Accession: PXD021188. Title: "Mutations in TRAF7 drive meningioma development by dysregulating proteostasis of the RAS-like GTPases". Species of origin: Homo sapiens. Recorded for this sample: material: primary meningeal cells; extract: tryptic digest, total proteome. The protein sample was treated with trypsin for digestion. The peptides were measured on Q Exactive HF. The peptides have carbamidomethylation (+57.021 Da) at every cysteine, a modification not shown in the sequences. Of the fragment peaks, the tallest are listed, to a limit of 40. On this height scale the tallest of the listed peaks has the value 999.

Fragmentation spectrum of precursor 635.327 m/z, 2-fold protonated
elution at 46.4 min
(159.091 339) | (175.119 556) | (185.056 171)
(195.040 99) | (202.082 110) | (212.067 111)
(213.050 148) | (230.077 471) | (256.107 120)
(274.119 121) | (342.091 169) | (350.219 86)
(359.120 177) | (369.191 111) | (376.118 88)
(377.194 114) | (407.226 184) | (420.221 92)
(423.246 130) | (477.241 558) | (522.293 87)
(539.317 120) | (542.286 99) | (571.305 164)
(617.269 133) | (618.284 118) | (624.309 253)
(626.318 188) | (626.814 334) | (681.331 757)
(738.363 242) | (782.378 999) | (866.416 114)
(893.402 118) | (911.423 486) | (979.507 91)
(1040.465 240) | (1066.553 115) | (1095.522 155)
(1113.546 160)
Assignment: WSLQSEAHRR
Probability: 90%
Mods: none
Chemical formula: C54H84N20O16
Monoisotopic mass: 1268.6374 Da
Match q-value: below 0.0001
Precursor neutral mass: 1268.639 Da
Order taken from the database: L3-E6, A7-R9
Fragment annotation: immonium W 159.09, y1 175.12, b2-H2O 256.11, b2 274.12, b3-H2O 369.19, y4-NH3 522.29, y4 539.32, y9^2+ 542.29, precursor-H2O^2+ 626.32, precursor-NH3^2+ 626.81, y6-NH3 738.36, y7-NH3 866.42, y8-NH3 979.51, y9-NH3 1066.55, b9 1095.52